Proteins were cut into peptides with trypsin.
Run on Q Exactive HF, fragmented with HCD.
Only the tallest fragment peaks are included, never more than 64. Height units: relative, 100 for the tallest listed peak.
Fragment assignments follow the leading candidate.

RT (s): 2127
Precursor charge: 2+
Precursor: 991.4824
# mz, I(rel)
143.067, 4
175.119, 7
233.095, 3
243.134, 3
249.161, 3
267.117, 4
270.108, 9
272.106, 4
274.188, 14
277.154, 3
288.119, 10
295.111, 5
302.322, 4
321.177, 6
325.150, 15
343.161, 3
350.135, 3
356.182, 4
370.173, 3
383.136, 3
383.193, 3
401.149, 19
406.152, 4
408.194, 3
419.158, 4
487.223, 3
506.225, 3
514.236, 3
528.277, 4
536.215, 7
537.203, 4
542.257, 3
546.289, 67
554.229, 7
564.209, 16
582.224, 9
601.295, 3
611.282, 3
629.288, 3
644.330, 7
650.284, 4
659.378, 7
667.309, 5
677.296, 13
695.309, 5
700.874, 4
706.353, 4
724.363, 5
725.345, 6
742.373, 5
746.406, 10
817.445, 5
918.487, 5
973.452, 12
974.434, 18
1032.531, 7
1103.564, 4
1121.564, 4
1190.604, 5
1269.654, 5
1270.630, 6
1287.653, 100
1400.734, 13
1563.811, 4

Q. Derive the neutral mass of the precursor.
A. (m/z − 1.00728) × 2 = 1980.950 Da.

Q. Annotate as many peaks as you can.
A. y3 (321.18), y5 (546.29), y6 (659.38), y7 (746.41), y8 (817.45), y9 (918.49), y10 (1032.53), y11 (1103.56), y12 (1190.60), y13 (1287.65), y13++ (644.33), y14 (1400.73), y14++ (700.87), y15 (1563.81), b3 (288.12), b4 (419.16), b5 (582.22), b6 (695.31), y5-H2O (528.28), y13-H2O (1269.65), y13-NH3 (1270.63), b3-H2O (270.11), b4-H2O (401.15), b5-H2O (564.21), b6-H2O (677.30), a5 (554.23), a6 (667.31), int TM (233.10), int YL-CO (249.16), int MY-CO (267.12), int YL (277.15), int MY (295.11), int PSAN (370.17), int MYL (408.19), int PSANTA (542.26)

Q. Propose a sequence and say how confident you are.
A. {"EGTMYLPSANTASLPQSSK": "99%"}